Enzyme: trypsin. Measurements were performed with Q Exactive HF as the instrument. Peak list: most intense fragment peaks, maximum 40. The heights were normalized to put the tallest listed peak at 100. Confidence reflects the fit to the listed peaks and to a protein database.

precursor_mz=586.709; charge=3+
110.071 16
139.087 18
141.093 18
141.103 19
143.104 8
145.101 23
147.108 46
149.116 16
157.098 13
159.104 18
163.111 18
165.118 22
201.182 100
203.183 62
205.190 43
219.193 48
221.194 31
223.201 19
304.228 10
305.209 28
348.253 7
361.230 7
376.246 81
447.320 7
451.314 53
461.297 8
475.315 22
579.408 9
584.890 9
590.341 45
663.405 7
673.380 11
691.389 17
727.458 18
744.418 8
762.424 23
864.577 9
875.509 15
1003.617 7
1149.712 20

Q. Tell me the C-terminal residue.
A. Lysine, K.

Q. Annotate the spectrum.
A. 451.31 is y1 | 584.89 is y5++ | 376.25 is b1 | 475.32 is b2 | 590.34 is b3 | 691.39 is b4 | 762.42 is b5 | 875.51 is b6 | 673.38 is b4-H2O | 744.42 is b5-H2O | 348.25 is a1 | 447.32 is a2 | 305.21 is intact tag

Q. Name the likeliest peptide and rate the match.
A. [iTRAQ8plex]-AVDTALK[iTRAQ8plex]K[iTRAQ8plex] (very high)

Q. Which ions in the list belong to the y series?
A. y1 and y5.

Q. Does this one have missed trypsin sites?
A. Missed sites: 1, after K7.

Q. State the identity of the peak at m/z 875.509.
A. The peak at m/z 875.509 is b6: the first 6 residues (AVDTAL), charge 1+.